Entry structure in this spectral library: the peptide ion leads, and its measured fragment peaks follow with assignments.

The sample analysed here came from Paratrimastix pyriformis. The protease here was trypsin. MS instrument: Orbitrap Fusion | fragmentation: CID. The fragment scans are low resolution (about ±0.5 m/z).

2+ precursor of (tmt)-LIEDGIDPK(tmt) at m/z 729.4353
230.20, 60
287.25, 34
343.35, 56 (b1)
376.30, 131 (y1)
432.20, 31
441.21, 30
456.60, 43
473.32, 1000 (y2)
474.61, 37
477.31, 68
478.31, 47
485.24, 165
534.82, 46
554.34, 35
560.23, 34
570.37, 170 (y3-18)
576.46, 48
580.35, 48
581.62, 124
598.45, 289
616.33, 134
632.51, 33
635.33, 68
645.22, 29
657.35, 32
676.60, 100
683.78, 30
684.60, 42
685.54, 108
697.33, 125
698.97, 49
700.38, 218 (b4)
701.69, 36
703.38, 48
705.55, 32
707.91, 75
708.66, 43
710.27, 45
711.68, 118
712.95, 66
715.08, 31
717.15, 60
718.25, 42
720.46, 183 (prec-18^2)
758.08, 45
758.80, 40
769.52, 41
777.63, 36
805.49, 53
854.55, 33
855.43, 69 (y6-18)
857.27, 47
859.65, 32
870.77, 38
885.66, 38
905.57, 94
906.26, 40
914.48, 32
919.43, 47
984.78, 36
985.73, 982 (b7)
1002.66, 29 (y7)
1014.74, 42
1302.95, 32
Match confidence: 0.99

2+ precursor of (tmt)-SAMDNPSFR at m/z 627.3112
230.19, 68
248.30, 20
289.28, 19 (a1)
305.23, 17
317.27, 69 (b1)
322.25, 20 (y2)
360.30, 23 (a2)
388.31, 76 (b2)
403.74, 27
449.31, 25
457.72, 25
489.36, 48 (y4-17)
491.23, 20
503.35, 83
506.30, 88 (y4)
519.30, 98 (b3)
536.29, 31
562.47, 62
581.71, 19
586.25, 16
588.50, 14
595.21, 26
602.29, 38 (y5-18)
603.30, 75 (y5-17)
604.30, 25 (y5-17 iso1)
605.38, 31
606.26, 43
609.13, 22
610.05, 19
612.27, 38
616.13, 28
618.47, 236 (prec-18^2)
619.83, 65
620.43, 1000 (y5)
633.55, 22
634.30, 604 (b4)
635.35, 29 (b4 iso1)
650.37, 30
651.31, 15
731.26, 16
735.31, 39 (y6)
748.33, 181 (b5)
749.60, 22
751.31, 93
806.37, 21
816.61, 67
853.05, 17
862.16, 32
863.14, 26
866.50, 41 (y7)
877.47, 27
914.48, 29 (b7-18)
932.55, 68 (b7)
937.45, 58 (y8)
948.35, 32
1024.42, 58
1051.57, 18
1061.53, 37 (b8-18)
1079.52, 56 (b8)
1095.61, 43
1096.58, 65
1097.57, 106
1098.59, 103
1099.67, 57
Match confidence: 0.99

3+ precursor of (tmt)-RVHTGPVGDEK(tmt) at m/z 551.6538
230.38, 49
311.84, 23
329.38, 31
343.22, 21
359.26, 18
368.91, 21
376.30, 62 (y1)
390.74, 38
437.30, 40 (y6^2)
439.21, 33
465.91, 28 (y7^2)
466.86, 25
471.24, 34
471.95, 17
474.90, 76
480.86, 31
485.48, 29 (b2)
487.17, 19
488.98, 67
493.42, 24
494.48, 1000
495.49, 43
505.30, 114 (y2)
506.78, 63
507.52, 26
516.23, 54
517.41, 21
519.42, 30
520.48, 25
525.58, 22
526.31, 25
530.08, 29
530.92, 55
533.83, 36
537.02, 83
538.02, 26
540.04, 50
542.55, 91
543.28, 74
545.80, 227 (prec-18^3)
546.87, 21
560.18, 23
566.09, 33
574.83, 187 (b9^2)
575.60, 33
620.16, 24
639.31, 37
648.22, 44
670.36, 19
677.40, 145 (y4)
703.48, 18
740.50, 41
741.19, 24
741.86, 25
748.43, 33
749.79, 130
776.35, 17
780.53, 17 (b5)
799.43, 24
928.63, 27
930.44, 24 (y7)
946.46, 26
947.50, 24
948.38, 21
Match confidence: 0.99